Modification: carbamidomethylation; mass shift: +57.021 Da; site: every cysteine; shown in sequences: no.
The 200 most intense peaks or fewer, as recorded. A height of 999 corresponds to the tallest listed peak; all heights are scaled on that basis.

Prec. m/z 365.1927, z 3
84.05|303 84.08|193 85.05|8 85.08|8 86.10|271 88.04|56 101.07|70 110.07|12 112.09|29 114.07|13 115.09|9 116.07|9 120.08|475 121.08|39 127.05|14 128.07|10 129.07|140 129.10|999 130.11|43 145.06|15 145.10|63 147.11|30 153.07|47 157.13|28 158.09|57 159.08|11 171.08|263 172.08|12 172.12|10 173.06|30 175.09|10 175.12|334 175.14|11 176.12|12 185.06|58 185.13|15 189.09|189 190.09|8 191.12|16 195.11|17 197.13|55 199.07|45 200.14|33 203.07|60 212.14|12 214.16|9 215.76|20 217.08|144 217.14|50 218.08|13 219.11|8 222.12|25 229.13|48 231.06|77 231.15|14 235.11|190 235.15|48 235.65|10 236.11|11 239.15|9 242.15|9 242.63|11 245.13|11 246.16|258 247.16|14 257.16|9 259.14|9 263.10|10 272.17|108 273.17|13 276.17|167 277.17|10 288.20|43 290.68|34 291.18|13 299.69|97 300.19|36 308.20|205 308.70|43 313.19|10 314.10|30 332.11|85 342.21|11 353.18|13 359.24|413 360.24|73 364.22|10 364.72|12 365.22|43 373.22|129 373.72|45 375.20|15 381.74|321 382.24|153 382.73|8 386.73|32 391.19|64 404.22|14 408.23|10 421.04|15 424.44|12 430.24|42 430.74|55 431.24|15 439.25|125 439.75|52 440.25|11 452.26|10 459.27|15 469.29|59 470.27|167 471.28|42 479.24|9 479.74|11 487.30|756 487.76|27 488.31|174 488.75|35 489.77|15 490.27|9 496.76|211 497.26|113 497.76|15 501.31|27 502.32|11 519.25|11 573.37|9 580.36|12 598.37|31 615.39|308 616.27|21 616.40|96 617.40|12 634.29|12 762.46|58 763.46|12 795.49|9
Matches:
* TDDFKQLAR: almost certain, 99%
Modified residues: none
Chemical formula: C47H76N14O16
Calculated mass: 1092.5564 Da
Precursor error: -0.1 ppm
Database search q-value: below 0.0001
Organism: Frankia alni
Precursor neutral mass: 1092.556 Da
Order not fixed by the main ion series: none
Annotated peaks: y1 +R 175.12; y2 +A 246.16; y3 +L 359.24; y4 +Q 487.30; y5 +K 615.39; y5^2+ 308.20; y6 +F 762.46; y6^2+ 381.74; y7^2+ +D 439.25; y8^2+ +D 496.76; b2 +TD 217.08; b3 +D 332.11; y1-NH3 158.09; y2-NH3 229.13; y3-NH3 342.21; y4-H2O 469.29; y4-NH3 470.27; y5-NH3 598.37; y5-NH3^2+ 299.69; y6-NH3^2+ 373.22; y7-H2O^2+ 430.24; y7-NH3^2+ 430.74; y8-H2O^2+ 487.76; b2-H2O 199.07; b3-H2O 314.10; a2 189.09; internal LA-CO 157.13; internal LA 185.13; internal DD-CO 203.07; internal DD 231.06; internal DF-CO 235.11; internal KQ 257.16; internal DF 263.10; internal FK 276.17; internal QLA 313.19; internal DFKQ 519.25; imm Q-NH3 84.05; imm K-NH3 84.08; imm L/I 86.10; imm D 88.04; imm Q 101.07; imm R-NH3 112.09; imm F 120.08; imm Q-NH3 iso1 85.05; imm K-NH3 iso1 85.08; imm F iso1 121.08; y1 iso1 176.12; a2 iso1 190.09; b2 iso1 218.08; internal DF-CO iso1 236.11; y2 iso1 247.16; internal FK iso1 277.17; y5-NH3^2+ iso1 300.19; y5^2+ iso1 308.70; y3 iso1 360.24; y6-NH3^2+ iso1 373.72; y6^2+ iso1 382.24; y6^2+ iso2 382.73; y7-NH3^2+ iso1 431.24; y7^2+ iso1 439.75; y7^2+ iso2 440.25; y4-NH3 iso1 471.28; y8^2+ iso1 497.26; y8^2+ iso2 497.76; y5 iso1 616.40; y5 iso2 617.40; y6 iso1 763.46

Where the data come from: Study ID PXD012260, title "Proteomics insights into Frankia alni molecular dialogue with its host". The origin of the sample is Frankia alni ACN14a. Proteins were cut into peptides with trypsin. The spectra were recorded on Q Exactive.